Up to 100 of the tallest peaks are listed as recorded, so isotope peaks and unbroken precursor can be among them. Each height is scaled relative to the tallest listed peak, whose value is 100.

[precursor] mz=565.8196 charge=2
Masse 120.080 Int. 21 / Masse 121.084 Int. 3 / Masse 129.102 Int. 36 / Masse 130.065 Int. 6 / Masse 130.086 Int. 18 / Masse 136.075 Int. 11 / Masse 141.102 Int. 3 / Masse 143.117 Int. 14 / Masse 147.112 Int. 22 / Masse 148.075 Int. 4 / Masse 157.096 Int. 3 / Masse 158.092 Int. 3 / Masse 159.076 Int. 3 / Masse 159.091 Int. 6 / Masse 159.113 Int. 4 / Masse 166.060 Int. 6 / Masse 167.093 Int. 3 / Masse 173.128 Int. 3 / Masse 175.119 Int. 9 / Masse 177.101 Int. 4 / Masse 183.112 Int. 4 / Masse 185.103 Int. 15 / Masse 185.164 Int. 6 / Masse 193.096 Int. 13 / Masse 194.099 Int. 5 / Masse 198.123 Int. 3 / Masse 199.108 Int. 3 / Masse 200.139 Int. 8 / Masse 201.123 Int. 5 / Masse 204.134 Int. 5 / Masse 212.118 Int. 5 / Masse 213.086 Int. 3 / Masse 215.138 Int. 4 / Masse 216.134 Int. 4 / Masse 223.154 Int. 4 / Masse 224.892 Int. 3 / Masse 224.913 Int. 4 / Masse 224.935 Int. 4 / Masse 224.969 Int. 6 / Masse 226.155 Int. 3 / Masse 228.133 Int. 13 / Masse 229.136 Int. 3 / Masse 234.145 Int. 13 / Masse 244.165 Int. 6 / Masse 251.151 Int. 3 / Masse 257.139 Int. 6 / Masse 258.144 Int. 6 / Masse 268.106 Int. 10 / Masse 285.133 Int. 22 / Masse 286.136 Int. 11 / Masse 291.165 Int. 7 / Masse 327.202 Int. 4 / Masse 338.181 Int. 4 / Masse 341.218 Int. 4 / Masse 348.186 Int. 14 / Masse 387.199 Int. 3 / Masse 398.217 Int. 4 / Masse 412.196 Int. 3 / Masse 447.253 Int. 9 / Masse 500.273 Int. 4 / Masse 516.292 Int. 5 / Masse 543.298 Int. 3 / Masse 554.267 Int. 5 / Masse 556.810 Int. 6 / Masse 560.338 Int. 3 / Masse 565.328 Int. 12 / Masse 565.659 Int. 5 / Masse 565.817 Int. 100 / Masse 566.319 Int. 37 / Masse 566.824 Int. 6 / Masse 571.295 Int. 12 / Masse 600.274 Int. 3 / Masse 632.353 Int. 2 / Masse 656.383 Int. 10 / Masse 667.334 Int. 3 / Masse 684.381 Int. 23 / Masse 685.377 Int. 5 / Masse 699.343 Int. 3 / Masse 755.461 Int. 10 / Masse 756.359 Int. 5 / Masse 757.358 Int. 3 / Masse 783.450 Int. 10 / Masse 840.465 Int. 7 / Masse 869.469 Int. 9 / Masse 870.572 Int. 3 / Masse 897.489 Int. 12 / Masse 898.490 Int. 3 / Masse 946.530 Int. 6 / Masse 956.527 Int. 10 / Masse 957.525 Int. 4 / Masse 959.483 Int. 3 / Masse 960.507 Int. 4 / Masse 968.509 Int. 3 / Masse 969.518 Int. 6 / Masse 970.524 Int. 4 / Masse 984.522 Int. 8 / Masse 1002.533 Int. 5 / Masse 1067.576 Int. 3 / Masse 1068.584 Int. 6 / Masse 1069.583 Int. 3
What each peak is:
120.08 imm(F)
121.08 imm(F) isotope
129.10 y1-H2O
130.09 y1-NH3
147.11 y1
185.10 b1
216.13 y2-H2O
234.15 y2
291.17 y3
327.20 internal IVGG
341.22 internal AIVG
348.19 y4
387.20 internal PFAA
412.20 b3-NH3
447.25 y5
543.30 a5
554.27 b5-NH3
556.81 precursor-H2O²⁺
560.34 y6
565.82 precursor²⁺
566.32 precursor²⁺ isotope
566.82 precursor²⁺ 2nd isotope
571.30 b5
656.38 a6
684.38 b6
783.45 b7
840.47 b8
897.49 b9
898.49 b9 isotope
946.53 y10
956.53 a10
957.53 a10 isotope
984.52 b10
First choice: (+27.99)-RPFAAIVGGSK
Estimated probability: 90%
Molecular formula: C51H83N15O14; Calculated mass: 1129.6244 Da; Backbone bonds with an ion: 7 of 10

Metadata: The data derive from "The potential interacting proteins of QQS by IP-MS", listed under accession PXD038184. Species sampled: Arabidopsis thaliana. Sample conditions: material: anthers; time: flower stage 12-15; extract: immunoprecipitate. Proteolytic enzyme: trypsin. Tandem mass spectra were obtained on LTQ by means of HCD fragmentation.